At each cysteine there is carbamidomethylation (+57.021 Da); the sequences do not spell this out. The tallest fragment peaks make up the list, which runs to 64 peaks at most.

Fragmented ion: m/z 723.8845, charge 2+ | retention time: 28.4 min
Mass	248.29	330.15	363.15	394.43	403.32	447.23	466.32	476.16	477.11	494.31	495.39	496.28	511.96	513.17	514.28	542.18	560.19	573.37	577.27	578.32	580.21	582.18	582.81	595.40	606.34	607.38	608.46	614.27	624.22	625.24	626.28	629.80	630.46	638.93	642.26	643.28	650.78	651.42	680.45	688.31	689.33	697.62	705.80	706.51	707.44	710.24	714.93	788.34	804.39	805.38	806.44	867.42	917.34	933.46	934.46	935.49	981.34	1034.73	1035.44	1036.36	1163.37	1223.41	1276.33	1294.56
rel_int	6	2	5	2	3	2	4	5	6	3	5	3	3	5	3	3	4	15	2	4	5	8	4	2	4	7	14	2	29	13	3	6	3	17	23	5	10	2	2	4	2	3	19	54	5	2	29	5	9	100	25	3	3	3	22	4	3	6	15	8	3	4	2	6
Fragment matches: 805.38 = y7, 624.22 = b6-H2O, 714.93 = precursor-H2O²⁺, 806.44 = y7 13C, 642.26 = b6, 934.46 = y8, 638.93 = y11²⁺, 1035.44 = y9, 573.37 = y10-H2O²⁺, 1036.36 = y9 13C, 582.18 = y10²⁺, 1294.56 = b12, 513.17 = b5, 643.28 = b6 13C, 580.21 = y5, 788.34 = y7-NH3, 935.49 = y8 13C, 466.32 = y4, 1223.41 = b11, 917.34 = y8-NH3, 867.42 = b8, 981.34 = b9, 614.27 = a6
Peptide call: GLLQTEPQNNQAK(+6.02), probability 99%
Theoretical neutral mass: 1445.7570 Da | Mass error: -1.8 ppm | Explained intensity: 58% | Bond coverage: 9 of 12 | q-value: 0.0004 | Organism: Mus musculus | Observed mass: 1445.754 Da

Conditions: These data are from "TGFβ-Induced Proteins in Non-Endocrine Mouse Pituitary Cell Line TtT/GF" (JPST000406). This one is from Mus musculus. Proteins were cut into peptides with trypsin. Which instrument? LTQ Orbitrap. The fragment scans are low resolution (about ±0.5 m/z).